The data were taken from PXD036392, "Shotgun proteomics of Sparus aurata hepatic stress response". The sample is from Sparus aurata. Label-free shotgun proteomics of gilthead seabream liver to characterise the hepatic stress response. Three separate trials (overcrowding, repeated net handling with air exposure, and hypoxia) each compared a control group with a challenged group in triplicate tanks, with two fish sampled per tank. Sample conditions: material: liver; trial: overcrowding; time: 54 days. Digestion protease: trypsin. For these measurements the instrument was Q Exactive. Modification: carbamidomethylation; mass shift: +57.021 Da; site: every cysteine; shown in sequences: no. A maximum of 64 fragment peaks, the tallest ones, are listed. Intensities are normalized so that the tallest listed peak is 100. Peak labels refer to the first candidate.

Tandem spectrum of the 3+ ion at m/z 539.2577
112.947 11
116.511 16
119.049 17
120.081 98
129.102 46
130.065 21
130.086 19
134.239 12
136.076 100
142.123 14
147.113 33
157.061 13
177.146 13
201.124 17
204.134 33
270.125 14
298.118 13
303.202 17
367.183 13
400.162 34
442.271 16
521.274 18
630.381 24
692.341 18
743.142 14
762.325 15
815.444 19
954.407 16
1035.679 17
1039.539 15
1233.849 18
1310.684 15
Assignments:
147.11,y1
204.13,y2
303.20,y3
521.27,y5
692.34,y7
400.16,b3
129.10,y1-H2O
130.09,y1-NH3
120.08,Imm-F
136.08,Imm-Y
Proposed peptides:
1. FDHIFYTGNSMVGK: 0.90
Modified residues: none | Chemical formula: C74H106N18O21S | Theoretical neutral mass: 1614.7501 Da | Precursor mass error: +0.7 ppm | Explained intensity: 55% | Cleavages seen: 6 of 13 | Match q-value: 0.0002 | Precursor neutral mass: 1614.751 Da | Order not shown by the fragments: F1-H3, I4-T7, G8-N9, S10-M11